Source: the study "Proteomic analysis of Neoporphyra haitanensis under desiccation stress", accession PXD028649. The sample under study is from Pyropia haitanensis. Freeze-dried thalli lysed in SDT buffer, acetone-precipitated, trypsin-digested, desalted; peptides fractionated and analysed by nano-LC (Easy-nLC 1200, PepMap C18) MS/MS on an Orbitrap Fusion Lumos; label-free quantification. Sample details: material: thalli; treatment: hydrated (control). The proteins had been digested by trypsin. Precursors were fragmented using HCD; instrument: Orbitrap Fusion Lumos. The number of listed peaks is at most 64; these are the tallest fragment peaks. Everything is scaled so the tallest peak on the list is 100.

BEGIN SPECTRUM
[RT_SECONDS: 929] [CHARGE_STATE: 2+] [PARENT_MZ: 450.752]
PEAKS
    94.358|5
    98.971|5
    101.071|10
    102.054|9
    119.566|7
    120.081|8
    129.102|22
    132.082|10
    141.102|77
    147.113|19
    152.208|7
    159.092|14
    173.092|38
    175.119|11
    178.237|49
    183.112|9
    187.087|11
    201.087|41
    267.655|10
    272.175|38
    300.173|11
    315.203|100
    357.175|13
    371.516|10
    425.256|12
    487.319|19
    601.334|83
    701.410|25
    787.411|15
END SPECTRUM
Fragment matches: 147.113 = y1 +K, 315.203 = y3 +PA, 601.334 = y6 +SAQ, 787.411 = y7 +W, 300.173 = b2 +LW, 129.102 = y1-H2O, 272.175 = a2, 101.071 = imm. Q, 159.092 = imm. W
Proposed peptides:
* LWSAQPAK, probability 90%
Formula: C42H65N11O11
Explained intensity: 45%
Bonds covered: 4 of 7
Stretches of unproven order: S3-Q5, P6-A7